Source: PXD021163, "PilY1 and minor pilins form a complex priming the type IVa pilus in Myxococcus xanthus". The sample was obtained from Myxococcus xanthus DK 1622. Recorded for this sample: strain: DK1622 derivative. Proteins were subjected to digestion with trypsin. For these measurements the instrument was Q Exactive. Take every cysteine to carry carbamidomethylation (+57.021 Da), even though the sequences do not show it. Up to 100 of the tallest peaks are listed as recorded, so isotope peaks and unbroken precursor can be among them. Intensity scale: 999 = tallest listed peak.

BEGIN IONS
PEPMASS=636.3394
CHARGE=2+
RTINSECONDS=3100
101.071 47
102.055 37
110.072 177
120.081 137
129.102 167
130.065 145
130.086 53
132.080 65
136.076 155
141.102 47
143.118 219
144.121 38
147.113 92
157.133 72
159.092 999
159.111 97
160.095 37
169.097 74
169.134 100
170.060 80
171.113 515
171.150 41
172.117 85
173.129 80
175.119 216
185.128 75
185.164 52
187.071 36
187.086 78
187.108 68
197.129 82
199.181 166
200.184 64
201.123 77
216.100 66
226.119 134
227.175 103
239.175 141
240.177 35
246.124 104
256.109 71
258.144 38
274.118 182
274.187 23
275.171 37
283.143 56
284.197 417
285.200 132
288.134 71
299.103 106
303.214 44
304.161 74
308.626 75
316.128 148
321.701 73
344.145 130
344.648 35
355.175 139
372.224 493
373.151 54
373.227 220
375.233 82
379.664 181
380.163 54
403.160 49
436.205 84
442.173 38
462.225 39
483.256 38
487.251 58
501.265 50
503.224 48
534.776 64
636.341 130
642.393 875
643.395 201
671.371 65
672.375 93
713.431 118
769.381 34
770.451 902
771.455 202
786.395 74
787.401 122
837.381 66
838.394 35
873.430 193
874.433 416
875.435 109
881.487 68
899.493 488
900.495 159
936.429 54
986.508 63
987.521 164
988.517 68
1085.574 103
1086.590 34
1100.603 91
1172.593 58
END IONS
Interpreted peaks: 102.055 = imm(E); 159.092 = imm(W); 159.111 = a2; 160.095 = imm(W) M+1; 169.097 = b2-H2O; 175.119 = y1; 187.108 = b2; 226.119 = internal GAP; 274.187 = y2; 321.701 = y6++; 355.175 = b3-H2O; 373.151 = internal WEG; 375.233 = y3; 403.160 = internal SWE; 534.776 = y10-NH3++; 636.341 = precursor++; 642.393 = y6; 643.395 = y6 M+1; 713.431 = y7; 770.451 = y8; 771.455 = y8 M+1; 881.487 = y9-H2O; 899.493 = y9; 900.495 = y9 M+1; 1085.574 = y10
Candidate peptides:
* VSWEGAPAVTVR - very strong
Calculated mass: 1270.6670 Da
Mass error: -2.2 ppm
Bonds covered: 8 of 11
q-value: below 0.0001
From protein: Uncharacterized protein (MXAN_5571, Q1D0W3)
Position in protein: 268-279
Neutral mass: 1270.664 Da